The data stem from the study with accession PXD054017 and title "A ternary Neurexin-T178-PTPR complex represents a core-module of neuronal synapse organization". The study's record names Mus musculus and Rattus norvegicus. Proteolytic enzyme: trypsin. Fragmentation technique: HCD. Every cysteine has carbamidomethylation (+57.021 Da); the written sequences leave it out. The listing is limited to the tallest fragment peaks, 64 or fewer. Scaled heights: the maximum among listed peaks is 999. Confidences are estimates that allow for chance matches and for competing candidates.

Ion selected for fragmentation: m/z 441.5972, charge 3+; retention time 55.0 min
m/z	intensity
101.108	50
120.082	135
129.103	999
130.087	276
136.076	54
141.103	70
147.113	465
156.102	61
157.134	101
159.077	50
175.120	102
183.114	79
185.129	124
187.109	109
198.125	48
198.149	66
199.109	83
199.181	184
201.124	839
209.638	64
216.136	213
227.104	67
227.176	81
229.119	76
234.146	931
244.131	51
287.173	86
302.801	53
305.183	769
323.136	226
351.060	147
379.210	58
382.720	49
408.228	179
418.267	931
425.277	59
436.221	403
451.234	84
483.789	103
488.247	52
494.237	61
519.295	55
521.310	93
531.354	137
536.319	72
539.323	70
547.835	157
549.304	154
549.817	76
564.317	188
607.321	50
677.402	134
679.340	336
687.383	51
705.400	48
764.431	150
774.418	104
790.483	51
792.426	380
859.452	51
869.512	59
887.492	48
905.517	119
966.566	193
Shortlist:
- DLKPE[Dehydrated]NLLLASK (very likely)
PTMs: dehydration on E5 | Molecular formula: C60H103N15O18 | Calculated monoisotopic mass: 1321.7606 Da | Mass error: +7.0 ppm | Share of listed intensity explained: 79% | Cleavages seen: 9 of 11 | Stretches of unproven order: D1-L2, E5-N6
Labelled peaks:
m/z 101.11: Imm-K
m/z 129.10: y1-H2O
m/z 130.09: y1-NH3
m/z 147.11: y1
m/z 157.13: int(LA-CO)
m/z 159.08: int(AS)
m/z 185.13: int(LA)
m/z 199.18: int(LL-CO)
m/z 201.12: a2
m/z 209.64: y4++
m/z 216.14: y2-H2O
m/z 227.18: int(LL)
m/z 229.12: b2
m/z 234.15: y2
m/z 287.17: y3-H2O
m/z 305.18: y3
m/z 323.14: int(PE[Dehydrated]N)
m/z 418.27: y4
m/z 436.22: int(PE[Dehydrated]NL)
m/z 451.23: int(KPE[Dehydrated]N)
m/z 483.79: y9++
m/z 531.35: y5
m/z 536.32: b10-H2O++
m/z 539.32: y10-NH3++
m/z 547.84: y10++
m/z 549.30: int(PE[Dehydrated]NLL)
m/z 679.34: b6
m/z 764.43: a7
m/z 774.42: b7-H2O
m/z 792.43: b7
m/z 869.51: y8
m/z 905.52: b8
m/z 966.57: y9